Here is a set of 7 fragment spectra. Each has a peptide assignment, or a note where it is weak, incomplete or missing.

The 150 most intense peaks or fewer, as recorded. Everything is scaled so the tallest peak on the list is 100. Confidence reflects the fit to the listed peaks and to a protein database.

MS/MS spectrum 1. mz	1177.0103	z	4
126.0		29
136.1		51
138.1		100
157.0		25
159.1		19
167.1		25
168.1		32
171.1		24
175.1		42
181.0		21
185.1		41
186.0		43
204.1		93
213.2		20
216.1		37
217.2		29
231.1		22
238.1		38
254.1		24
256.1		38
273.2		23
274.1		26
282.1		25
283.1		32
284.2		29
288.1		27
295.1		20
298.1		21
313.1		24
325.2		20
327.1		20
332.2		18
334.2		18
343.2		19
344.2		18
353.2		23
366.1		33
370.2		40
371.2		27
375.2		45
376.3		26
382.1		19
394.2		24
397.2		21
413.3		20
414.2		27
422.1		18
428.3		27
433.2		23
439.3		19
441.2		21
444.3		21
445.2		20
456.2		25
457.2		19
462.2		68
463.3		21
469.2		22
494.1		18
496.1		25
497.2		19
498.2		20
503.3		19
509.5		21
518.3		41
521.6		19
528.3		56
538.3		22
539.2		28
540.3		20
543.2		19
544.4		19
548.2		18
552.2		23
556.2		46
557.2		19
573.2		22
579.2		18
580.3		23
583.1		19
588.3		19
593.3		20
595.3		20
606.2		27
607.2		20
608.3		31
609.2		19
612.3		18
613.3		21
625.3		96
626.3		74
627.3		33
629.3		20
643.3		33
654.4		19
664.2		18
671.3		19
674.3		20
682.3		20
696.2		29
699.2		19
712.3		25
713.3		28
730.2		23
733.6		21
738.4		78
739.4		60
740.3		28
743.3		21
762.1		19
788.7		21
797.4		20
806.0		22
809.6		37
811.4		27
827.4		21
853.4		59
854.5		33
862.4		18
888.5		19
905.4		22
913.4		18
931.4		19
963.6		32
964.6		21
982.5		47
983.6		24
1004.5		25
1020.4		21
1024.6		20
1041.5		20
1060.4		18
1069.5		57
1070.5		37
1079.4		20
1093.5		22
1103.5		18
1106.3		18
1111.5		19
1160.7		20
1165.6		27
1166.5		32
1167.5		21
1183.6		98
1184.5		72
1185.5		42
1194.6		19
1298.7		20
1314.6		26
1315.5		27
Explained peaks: no assignments
Peptide call: no peptide assigned

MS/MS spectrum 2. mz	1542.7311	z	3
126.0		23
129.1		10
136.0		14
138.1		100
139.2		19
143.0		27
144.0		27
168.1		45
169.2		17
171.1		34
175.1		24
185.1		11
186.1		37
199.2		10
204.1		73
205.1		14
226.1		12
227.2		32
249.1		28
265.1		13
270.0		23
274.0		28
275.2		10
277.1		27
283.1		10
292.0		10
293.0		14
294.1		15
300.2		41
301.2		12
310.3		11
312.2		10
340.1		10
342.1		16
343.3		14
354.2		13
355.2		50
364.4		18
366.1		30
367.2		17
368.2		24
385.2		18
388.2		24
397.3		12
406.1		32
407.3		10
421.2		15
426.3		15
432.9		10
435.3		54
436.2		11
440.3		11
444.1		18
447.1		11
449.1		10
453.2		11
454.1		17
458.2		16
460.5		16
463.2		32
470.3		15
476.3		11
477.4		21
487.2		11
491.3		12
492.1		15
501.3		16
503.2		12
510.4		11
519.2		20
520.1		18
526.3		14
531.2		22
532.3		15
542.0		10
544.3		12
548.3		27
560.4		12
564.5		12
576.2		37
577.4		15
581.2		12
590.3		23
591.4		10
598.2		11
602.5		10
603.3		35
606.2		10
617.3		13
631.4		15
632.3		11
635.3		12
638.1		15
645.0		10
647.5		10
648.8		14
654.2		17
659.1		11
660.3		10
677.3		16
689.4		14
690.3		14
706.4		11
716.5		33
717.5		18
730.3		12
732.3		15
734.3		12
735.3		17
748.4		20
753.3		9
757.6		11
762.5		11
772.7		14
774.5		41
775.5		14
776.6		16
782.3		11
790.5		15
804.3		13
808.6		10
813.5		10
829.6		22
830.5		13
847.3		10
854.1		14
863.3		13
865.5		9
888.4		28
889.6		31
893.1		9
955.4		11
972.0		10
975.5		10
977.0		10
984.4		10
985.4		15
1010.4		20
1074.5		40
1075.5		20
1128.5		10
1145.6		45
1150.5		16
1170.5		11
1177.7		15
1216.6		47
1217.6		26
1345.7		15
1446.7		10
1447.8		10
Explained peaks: no assignments
Peptide call: unidentified

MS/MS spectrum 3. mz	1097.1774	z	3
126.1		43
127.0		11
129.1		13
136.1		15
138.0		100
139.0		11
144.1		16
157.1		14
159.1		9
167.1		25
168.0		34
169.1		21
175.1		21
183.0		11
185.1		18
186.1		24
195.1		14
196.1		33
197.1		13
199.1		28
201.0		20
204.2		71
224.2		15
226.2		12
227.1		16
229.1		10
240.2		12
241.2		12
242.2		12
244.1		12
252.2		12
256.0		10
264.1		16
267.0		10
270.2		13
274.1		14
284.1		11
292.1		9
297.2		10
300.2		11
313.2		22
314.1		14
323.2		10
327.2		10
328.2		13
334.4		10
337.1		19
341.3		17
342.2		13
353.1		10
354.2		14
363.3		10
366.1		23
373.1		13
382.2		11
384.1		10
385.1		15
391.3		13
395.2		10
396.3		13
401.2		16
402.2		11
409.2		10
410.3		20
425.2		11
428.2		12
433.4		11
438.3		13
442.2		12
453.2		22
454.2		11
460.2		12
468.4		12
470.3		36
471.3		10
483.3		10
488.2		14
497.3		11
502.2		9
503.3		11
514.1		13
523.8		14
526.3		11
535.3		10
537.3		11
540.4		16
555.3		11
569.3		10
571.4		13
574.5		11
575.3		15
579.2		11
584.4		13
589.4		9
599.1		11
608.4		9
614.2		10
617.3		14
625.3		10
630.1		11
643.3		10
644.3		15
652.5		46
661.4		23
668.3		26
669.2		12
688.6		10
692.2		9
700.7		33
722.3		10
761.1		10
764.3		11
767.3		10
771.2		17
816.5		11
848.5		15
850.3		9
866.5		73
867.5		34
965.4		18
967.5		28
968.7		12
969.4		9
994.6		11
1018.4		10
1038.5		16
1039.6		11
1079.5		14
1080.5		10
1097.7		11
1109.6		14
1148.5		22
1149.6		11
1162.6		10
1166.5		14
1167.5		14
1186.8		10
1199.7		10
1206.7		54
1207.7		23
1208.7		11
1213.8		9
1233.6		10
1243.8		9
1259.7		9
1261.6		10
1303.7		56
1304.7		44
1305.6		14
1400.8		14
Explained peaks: [(175.1, "y1+"), (470.3, "y4+"), (571.4, "y5+"), (668.3, "y6+"), (866.5, "y8+"), (967.5, "y9+"), (1038.5, "y10+"), (1109.6, "y11+"), (1206.7, "y12+"), (1303.7, "y13+"), (652.5, "y13++"), (1400.8, "y14+"), (185.1, "b2+"), (242.2, "b3+"), (313.2, "b4+"), (460.2, "b5+"), (575.3, "b6+"), (722.3, "b7+"), (965.4, "b10+"), (1079.5, "b12+"), (1166.5, "b13+"), (167.1, "b2-H2O+"), (224.2, "b3-H2O+"), (1148.5, "b13-H2O+"), (157.1, "a2+ or y1-H2O+"), (471.3, "y4+ iso1"), (669.2, "y6+ iso1"), (867.5, "y8+ iso1"), (1039.6, "y10+ iso1"), (1080.5, "b12+ iso1"), (1149.6, "b13-H2O+ iso1"), (1207.7, "y12+ iso1"), (1304.7, "y13+ iso1")]
Peptide call: SPGAFDM[+15.9949]SGVGGSLAESVGS[+79.9663]PPPAATPTPTPPTR - 65%; alternatively SPGAFDM[+15.9949]SGVGGSLAES[+79.9663]VGSPPPAATPTPTPPTR - 30%
Same sequence; the site is what is uncertain.

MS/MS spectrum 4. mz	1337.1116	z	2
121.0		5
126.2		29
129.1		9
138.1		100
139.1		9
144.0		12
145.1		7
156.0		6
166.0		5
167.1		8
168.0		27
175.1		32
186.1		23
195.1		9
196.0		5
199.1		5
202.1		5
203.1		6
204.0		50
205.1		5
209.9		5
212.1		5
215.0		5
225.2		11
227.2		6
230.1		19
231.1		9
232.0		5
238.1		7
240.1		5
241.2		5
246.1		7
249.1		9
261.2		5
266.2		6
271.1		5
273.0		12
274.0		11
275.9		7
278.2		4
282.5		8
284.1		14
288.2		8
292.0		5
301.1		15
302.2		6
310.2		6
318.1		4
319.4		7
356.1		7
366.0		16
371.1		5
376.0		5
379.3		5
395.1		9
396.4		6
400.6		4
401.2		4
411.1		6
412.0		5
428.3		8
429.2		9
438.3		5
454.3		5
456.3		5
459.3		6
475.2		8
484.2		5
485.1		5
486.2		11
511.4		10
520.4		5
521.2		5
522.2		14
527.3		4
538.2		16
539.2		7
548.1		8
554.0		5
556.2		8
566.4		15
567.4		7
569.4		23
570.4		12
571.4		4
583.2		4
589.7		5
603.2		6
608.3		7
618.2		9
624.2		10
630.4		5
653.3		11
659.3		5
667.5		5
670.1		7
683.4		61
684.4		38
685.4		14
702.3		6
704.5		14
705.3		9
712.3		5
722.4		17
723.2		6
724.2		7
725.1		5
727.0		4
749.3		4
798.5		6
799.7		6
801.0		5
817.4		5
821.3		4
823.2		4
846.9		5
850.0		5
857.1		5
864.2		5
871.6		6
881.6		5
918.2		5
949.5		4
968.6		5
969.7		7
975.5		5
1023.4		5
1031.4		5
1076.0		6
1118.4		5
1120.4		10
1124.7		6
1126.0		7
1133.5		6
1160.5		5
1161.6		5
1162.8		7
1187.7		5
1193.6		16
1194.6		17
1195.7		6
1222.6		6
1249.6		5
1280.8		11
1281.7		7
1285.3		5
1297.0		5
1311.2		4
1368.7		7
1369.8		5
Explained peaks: no assignments
Peptide call: no reliable match

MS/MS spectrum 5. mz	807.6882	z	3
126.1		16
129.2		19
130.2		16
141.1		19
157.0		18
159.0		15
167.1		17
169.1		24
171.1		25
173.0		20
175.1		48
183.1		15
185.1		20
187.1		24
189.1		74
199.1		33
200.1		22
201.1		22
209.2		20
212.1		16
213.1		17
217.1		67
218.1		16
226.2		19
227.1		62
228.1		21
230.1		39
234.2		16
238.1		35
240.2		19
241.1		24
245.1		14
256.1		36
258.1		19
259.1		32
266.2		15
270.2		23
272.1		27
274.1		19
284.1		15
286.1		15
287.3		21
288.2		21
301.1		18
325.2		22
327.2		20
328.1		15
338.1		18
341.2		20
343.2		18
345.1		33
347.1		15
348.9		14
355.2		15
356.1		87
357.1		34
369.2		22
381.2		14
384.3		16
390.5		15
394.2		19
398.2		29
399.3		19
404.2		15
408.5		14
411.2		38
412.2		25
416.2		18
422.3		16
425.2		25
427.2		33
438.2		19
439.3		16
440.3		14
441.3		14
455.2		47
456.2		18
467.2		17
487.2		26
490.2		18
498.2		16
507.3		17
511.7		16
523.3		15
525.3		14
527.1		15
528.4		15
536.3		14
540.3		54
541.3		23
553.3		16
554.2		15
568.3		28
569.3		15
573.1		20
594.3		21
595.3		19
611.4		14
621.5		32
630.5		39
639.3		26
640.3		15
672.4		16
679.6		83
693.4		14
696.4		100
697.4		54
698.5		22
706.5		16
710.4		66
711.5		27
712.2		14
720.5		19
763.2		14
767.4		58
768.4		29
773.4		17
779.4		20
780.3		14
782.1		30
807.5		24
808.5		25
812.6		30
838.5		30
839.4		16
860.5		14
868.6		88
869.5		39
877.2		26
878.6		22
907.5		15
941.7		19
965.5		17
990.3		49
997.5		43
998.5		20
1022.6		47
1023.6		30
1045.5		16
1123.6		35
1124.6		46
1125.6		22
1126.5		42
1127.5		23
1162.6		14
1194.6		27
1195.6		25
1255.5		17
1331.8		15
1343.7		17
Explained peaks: [(175.1, "y1+"), (411.2, "y3+"), (540.3, "y4+"), (639.3, "y5+"), (696.4, "y6+"), (767.4, "y7+"), (868.6, "y8+"), (997.5, "y9+"), (1126.5, "y10+"), (1255.5, "y11+"), (217.1, "b2+"), (345.1, "b3+"), (256.1, "y2-H2O+"), (394.2, "y3-NH3+"), (425.2, "b4-NH3+"), (189.1, "a2+"), (541.3, "y4+ iso1"), (697.4, "y6+ iso1"), (768.4, "y7+ iso1"), (869.5, "y8+ iso1"), (998.5, "y9+ iso1"), (1127.5, "y10+ iso1")]
Peptide call: SEQPEEVLSS[+79.9663]EEETAGVEHVR - 60%; alternatively SEQPEEVLS[+79.9663]SEEETAGVEHVR - 35%
Same sequence; the site is what is uncertain.

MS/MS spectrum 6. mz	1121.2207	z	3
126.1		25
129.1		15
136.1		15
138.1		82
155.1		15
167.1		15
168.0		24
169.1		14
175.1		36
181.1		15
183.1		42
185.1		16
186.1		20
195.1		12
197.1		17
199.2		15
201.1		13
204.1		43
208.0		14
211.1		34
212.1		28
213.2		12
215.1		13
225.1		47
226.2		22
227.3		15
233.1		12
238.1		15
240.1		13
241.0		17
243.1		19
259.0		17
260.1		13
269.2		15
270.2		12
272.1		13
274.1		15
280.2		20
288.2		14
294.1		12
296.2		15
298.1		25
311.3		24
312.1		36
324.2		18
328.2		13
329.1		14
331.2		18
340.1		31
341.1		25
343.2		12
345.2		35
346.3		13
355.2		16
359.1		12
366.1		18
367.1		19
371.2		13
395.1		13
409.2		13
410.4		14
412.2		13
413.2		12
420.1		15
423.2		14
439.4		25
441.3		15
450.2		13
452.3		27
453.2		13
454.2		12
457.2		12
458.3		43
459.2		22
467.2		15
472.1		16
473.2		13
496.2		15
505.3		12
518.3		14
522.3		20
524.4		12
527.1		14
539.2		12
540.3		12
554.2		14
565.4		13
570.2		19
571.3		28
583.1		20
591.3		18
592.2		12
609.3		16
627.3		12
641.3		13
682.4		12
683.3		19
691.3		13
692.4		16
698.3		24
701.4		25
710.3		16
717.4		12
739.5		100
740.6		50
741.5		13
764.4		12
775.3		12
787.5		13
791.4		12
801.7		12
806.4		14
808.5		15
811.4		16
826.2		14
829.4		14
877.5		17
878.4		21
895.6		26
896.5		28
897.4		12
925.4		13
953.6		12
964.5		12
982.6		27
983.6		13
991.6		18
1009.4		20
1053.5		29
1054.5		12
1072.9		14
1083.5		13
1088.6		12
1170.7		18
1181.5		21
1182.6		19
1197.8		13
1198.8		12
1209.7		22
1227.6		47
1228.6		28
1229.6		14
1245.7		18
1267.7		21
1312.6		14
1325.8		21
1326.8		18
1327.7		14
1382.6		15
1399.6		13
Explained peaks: [(175.1, "y1+"), (288.2, "y2+"), (345.2, "y3+"), (458.3, "y4+"), (571.3, "y5+"), (739.5, "y7+"), (225.1, "b2+"), (409.2, "b4+"), (522.3, "b5+"), (609.3, "b6+"), (710.3, "b7+"), (811.4, "b8+"), (925.4, "b9+"), (1053.5, "b10+"), (1312.6, "b12+"), (1399.6, "b13+"), (328.2, "y3-NH3+"), (441.3, "y4-NH3+"), (808.5, "y8-H3PO4+"), (1170.7, "y12-H3PO4+"), (1227.6, "y13-H3PO4+"), (1382.6, "b13-NH3+"), (197.1, "a2+"), (294.1, "a3+"), (1181.5, "b11+ or y11+"), (740.6, "y7+ iso1"), (1054.5, "b10+ iso1")]
Peptide call: SHPSLSTTNQQMSPIIQSVGSTSSS[+79.9663]PALLGIR - 65%; alternatively SHPSLSTTNQQMSPIIQSVGSTSS[+79.9663]SPALLGIR - 15%; alternatively SHPSLSTTNQQMSPIIQSVGS[+79.9663]TSSSPALLGIR - 5%; alternatively other - 15%
Same sequence; the site is what is uncertain.

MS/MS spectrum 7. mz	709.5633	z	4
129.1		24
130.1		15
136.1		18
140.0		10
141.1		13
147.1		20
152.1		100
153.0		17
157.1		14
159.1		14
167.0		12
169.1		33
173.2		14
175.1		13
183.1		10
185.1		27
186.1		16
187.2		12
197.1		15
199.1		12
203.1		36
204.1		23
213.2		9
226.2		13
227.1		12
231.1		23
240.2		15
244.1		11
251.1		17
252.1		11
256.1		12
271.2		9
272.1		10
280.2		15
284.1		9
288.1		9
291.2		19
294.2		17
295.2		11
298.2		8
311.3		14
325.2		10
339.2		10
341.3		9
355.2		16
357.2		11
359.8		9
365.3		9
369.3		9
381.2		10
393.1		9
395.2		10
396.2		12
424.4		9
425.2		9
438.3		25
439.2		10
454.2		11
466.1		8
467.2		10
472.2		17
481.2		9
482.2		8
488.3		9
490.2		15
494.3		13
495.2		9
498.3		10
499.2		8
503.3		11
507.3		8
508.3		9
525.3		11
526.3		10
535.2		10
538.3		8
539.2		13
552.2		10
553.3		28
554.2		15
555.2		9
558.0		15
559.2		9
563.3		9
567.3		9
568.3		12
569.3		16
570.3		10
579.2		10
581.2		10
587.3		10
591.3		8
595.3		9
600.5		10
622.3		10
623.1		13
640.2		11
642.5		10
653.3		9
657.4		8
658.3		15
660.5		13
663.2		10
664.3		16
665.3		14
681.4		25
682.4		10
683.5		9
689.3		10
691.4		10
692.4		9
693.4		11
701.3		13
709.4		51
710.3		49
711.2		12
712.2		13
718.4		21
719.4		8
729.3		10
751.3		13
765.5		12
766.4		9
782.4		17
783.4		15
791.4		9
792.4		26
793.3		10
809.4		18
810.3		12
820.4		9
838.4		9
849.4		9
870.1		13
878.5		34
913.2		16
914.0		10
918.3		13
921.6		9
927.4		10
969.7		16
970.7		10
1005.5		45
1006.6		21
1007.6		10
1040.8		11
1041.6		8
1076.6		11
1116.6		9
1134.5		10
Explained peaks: [(147.1, "y1+"), (204.1, "y2+"), (291.2, "y3+"), (438.3, "y4+"), (553.3, "y5+"), (681.4, "y6+"), (809.4, "y7+"), (1005.5, "y9+"), (1134.5, "y10+"), (878.5, "y15++"), (231.1, "b2+"), (288.1, "b3+"), (490.2, "b5+"), (587.3, "b6+"), (658.3, "b7+"), (729.3, "b8+"), (653.3, "b13++"), (791.4, "y7-H2O+"), (472.2, "b5-H2O+"), (640.2, "b7-H2O+"), (203.1, "a2+"), (439.2, "y4+ iso1"), (682.4, "y6+ iso1"), (810.3, "y7+ iso1"), (1006.6, "y9+ iso1")]
Peptide call: TEGDSPAAALS[+79.9663]PQMHQEPVQQDFSGK - 98%

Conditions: Sample species: Mus musculus. MS/MS acquired on Orbitrap Fusion Lumos. Fragment m/z values are accurate only to about 0.5.